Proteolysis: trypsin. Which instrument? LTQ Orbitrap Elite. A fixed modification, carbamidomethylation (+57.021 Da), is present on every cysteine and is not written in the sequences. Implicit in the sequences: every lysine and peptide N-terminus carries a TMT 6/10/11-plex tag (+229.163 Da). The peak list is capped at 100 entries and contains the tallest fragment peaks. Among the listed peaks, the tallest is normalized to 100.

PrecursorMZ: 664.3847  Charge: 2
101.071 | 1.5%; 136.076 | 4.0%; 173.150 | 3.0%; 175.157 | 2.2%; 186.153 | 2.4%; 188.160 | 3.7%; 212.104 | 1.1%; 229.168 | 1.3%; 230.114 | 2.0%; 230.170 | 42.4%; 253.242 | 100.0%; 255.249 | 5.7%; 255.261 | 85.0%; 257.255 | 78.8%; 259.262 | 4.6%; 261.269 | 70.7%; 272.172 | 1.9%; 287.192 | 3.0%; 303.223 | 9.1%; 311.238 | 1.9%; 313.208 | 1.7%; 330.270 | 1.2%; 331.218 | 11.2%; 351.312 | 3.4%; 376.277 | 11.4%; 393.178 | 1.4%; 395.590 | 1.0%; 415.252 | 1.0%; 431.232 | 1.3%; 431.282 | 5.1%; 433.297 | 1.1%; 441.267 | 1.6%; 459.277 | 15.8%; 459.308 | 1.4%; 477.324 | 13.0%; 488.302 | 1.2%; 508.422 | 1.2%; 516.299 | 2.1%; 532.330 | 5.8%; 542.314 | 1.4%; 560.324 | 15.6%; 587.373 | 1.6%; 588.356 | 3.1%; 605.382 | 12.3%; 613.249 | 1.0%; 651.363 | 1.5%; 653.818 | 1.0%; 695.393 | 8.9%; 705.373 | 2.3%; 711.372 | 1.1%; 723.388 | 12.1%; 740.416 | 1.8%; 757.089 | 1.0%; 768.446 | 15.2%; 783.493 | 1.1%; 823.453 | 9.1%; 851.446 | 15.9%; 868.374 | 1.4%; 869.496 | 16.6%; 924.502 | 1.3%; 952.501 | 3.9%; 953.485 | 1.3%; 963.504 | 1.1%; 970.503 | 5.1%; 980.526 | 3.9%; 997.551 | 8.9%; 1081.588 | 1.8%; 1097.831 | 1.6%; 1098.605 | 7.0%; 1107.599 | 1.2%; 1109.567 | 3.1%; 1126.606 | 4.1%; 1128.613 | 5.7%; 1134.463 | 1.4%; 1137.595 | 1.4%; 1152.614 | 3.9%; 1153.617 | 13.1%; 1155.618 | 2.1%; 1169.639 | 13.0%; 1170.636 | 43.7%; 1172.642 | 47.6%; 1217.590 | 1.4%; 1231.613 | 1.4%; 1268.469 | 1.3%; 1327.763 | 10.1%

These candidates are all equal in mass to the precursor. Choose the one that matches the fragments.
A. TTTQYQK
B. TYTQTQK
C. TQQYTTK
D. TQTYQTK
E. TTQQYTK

D. Count the b and y ions that match: 4 for A, 6 for B, 8 for C, 12 for D and 8 for E.

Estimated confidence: 0.99
Peaks accounted for: 230.170 is whole tag | 869.496 is y5 | 851.446 is b5 | 459.277 is b2 | 560.324 is b3 | 768.446 is y4 | 477.324 is y2 | 605.382 is y3 | 723.388 is b4 | 376.277 is y1 | 331.218 is b1 | 1327.763 is prec | 823.453 is a5 | 303.223 is a1 | 997.551 is y6 | 695.393 is a4 | 532.330 is a3 | 431.282 is a2 | 136.076 is Y immonium | 952.501 is b6 | 980.526 is y6-NH3 | 588.356 is y3-NH3 | 705.373 is b4-H2O | 441.267 is b2-H2O | 587.373 is y3-H2O | 101.071 is Q immonium | 393.178 is int(QTY) | 542.314 is b3-H2O | 924.502 is a6